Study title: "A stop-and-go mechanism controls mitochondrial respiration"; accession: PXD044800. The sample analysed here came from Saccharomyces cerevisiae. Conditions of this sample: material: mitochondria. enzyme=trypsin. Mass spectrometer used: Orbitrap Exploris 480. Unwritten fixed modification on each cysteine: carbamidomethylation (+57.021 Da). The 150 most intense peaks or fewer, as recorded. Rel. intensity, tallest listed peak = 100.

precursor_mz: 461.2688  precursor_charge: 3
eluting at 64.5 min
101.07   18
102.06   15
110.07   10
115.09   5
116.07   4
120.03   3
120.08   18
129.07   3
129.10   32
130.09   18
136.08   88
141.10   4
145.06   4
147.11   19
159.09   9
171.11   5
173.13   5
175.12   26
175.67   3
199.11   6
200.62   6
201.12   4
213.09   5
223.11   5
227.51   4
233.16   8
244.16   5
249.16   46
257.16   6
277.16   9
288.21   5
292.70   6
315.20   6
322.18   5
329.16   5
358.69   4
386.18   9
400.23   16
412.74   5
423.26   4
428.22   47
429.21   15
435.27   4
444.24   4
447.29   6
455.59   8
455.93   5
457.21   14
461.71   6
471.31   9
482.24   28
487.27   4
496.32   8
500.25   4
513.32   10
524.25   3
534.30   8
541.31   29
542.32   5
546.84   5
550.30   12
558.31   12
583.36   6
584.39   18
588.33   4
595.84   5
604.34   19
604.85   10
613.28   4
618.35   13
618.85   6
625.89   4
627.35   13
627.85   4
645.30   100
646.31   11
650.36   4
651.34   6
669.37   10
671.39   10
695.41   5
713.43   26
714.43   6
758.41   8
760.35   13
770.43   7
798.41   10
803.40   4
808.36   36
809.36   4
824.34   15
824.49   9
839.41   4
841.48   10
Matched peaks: 428.22 -> b4; 129.10 -> y1-H2O; 541.31 -> b5; 713.43 -> y6; 147.11 -> y1; 584.39 -> y5; 101.07 -> immonium Q; 130.09 -> y1-NH3; 400.23 -> a4; 102.06 -> immonium E; 618.35 -> b11 2+; 669.37 -> b6; 513.32 -> a5; 841.48 -> y7; 798.41 -> b7; 471.31 -> y4; 534.30 -> b9 2+; 455.59 -> parent-NH3 3+; 292.70 -> y5 2+; 714.43 -> y6 M+1; 618.85 -> b11 2+ M+1; 315.20 -> y3; 546.84 -> y10-H2O 2+; 455.93 -> parent-NH3 3+ M+1; 412.74 -> y7-NH3 2+; 329.16 -> b3; 542.32 -> b5 M+1
ID: DRGVLQEIRPAK (0.99)
Theoretical neutral mass: 1380.7837 Da
Bonds covered: 8 of 11
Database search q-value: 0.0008
Protein match: Mitochondrial escape protein 2 (YME2, P32843)
Residues: 754-765
Organism: Saccharomyces cerevisiae
Order taken from the database: D1-G3, P10-A11